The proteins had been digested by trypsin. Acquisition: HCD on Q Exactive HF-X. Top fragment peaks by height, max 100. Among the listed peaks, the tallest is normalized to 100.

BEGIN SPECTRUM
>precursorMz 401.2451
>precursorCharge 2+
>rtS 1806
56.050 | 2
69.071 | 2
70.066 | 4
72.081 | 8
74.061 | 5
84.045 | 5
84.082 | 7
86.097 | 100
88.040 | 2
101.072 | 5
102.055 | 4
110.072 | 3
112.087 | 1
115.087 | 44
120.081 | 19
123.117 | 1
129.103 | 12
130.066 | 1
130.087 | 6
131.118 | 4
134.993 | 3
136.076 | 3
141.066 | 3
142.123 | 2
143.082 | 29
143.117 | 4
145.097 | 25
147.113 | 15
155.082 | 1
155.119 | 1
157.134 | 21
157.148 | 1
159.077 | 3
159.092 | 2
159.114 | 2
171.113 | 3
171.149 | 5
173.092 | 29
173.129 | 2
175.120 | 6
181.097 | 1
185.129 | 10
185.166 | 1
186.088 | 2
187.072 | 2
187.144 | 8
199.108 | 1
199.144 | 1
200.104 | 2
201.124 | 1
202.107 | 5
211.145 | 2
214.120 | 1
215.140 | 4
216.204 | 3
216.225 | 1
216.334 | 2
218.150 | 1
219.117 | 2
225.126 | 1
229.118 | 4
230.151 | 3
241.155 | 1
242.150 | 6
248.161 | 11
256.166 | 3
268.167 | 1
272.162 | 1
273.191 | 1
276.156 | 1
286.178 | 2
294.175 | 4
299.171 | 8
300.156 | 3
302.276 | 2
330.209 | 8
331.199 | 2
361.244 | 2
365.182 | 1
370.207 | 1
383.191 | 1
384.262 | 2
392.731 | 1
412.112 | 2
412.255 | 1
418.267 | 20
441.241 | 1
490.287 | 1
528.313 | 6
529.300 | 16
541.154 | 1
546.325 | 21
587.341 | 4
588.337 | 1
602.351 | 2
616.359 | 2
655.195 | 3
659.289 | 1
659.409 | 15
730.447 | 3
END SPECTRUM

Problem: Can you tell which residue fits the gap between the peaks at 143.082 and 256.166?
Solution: Gap: 113.084 | Match: leucine or isoleucine (L/I) | Residue mass: 113.084

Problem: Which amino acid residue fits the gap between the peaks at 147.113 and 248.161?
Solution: The two peaks differ by 101.048; this matches threonine (T), residue mass 101.048.

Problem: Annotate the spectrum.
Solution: 86.10 is imm L/I; 115.09 is a2; 143.08 is b2; 157.13 is int(AI-CO); 546.33 is y5; 418.27 is y4; 529.30 is y5-NH3; 659.41 is y6; 147.11 is y1; 129.10 is y1-H2O; 248.16 is y2; 185.13 is int(AI); 330.21 is y6++; 187.14 is int(LT-CO); 299.17 is int(IQG); 84.08 is imm K-NH3; 528.31 is y5-H2O; 242.15 is int(IQ); 130.09 is y1-NH3; 101.07 is imm Q; 84.05 is imm Q-NH3; 74.06 is imm T; 143.12 is int(GL-CO); 215.14 is int(LT); 171.11 is int(GL); 256.17 is b3; 730.45 is y7; 230.15 is y2-H2O; 361.24 is y3; 186.09 is int(QG); 441.24 is b5; 272.16 is int(GLT); 392.73 is precursor-NH3++; 412.26 is int(IQGL); 370.21 is int(AIQG); 201.12 is y4-NH3++

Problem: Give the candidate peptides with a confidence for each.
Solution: AAIQGLTK, 99%

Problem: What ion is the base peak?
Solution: The ion at m/z 86.097 is imm L/I, corresponding to the immonium ion of leucine or isoleucine.

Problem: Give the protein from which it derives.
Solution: Similar to L-xylulose reductase (XR) (Dicarbonyl/L-xylulose reductase) (similar, D7G8H1), residues 181 to 188.